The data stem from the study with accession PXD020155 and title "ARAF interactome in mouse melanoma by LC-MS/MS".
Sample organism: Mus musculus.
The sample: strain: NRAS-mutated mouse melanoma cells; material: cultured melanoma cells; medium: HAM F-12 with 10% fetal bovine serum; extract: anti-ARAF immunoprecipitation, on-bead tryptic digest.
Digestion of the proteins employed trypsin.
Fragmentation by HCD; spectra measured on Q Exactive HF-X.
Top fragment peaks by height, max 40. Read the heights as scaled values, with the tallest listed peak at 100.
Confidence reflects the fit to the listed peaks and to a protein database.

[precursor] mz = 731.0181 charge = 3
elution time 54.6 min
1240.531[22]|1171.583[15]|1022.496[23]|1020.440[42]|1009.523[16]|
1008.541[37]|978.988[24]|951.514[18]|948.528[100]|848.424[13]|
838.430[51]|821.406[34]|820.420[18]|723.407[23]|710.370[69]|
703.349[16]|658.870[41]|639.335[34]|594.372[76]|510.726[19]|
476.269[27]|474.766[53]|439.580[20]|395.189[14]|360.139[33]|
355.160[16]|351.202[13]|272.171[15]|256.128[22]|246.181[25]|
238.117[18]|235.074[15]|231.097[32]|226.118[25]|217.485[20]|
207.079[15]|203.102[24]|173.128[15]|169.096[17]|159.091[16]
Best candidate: M[+15.9949]SGSGRELGEYGLQAYTEVK - very strong
Modified residues: oxidation on M1; Molecular formula: C93H147N25O34S; Monoisotopic mass: 2190.0263 Da; Error: +2.8 ppm; Explained intensity: 47%; Bonds covered: 10 of 19; Source protein: Aldehyde dehydrogenase, mitochondrial (Aldh2, P47738); Residues: 489-508; Protein's organism: Mus musculus; Residues whose order the peaks leave open: G3-E10, T17-E18, V19-K20
Matched peaks: 203.102 internal-TE-CO, 207.079 a2+, 231.097 internal-TE, 235.074 b2+, 246.181 y2+, 476.269 y4+, 510.726 b10++, 639.335 y5+, 710.370 y6+, 820.420 y7-H2O+, 821.406 y7-NH3+, 838.430 y7+, 951.514 y8+, 978.988 y18++, 1008.541 y9+, 1020.440 b10+, 1022.496 y19++, 1240.531 b12+